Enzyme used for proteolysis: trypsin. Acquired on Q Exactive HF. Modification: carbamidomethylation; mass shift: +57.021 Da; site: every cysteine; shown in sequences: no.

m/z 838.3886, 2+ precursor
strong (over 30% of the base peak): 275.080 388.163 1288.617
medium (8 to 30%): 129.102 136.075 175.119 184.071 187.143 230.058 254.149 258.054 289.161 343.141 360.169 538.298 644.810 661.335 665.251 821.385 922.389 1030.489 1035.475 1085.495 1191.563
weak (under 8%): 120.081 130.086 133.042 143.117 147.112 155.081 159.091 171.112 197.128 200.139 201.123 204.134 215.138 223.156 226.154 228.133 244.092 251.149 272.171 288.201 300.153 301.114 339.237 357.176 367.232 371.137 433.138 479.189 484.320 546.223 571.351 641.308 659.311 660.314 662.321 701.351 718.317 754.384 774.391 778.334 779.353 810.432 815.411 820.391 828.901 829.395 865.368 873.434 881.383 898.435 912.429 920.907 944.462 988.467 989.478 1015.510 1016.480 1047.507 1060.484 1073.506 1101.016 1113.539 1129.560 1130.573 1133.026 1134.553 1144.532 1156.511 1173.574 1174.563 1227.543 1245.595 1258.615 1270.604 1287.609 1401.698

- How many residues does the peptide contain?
  16 residues.

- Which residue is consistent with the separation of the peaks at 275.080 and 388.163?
  The residue matching the gap of 113.083 is leucine or isoleucine (L/I), residue mass 113.084.

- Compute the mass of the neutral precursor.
  Subtract 1.00728 from the m/z and multiply the result by 2: 1674.763 Da.

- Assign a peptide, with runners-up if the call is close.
  CNIPGVIGSIGECDGK
How sure: 99%
Lower-ranked matches: none in contention

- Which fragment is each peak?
  b(2) at 275.08; y(13) at 1288.62; b(3) at 388.16; y(9) at 922.39; a(3) at 360.17; y(10) at 1035.48; y(1)-H2O at 129.10; y(6) at 665.25; y(13)++ at 644.81; b(2)-NH3 at 258.05; y(12) at 1191.56; PGV internal at 254.15; y(8) at 865.37; y(13)-H2O at 1270.60; IG internal at 171.11; y(1) at 147.11; y(7) at 778.33; y(4) at 479.19; y(11) at 1134.55; b(6) at 641.31; PG internal at 155.08; a(1) at 133.04; NI internal at 228.13; IPGV internal at 367.23; SI internal at 201.12; y(1)-NH3 at 130.09; b(7) at 754.38; IGE internal at 300.15; NI-CO internal at 200.14; y(14) at 1401.70; y(2) at 204.13; IG-CO internal at 143.12; y(14)++ at 701.35; b(9) at 898.44; b(3)-NH3 at 371.14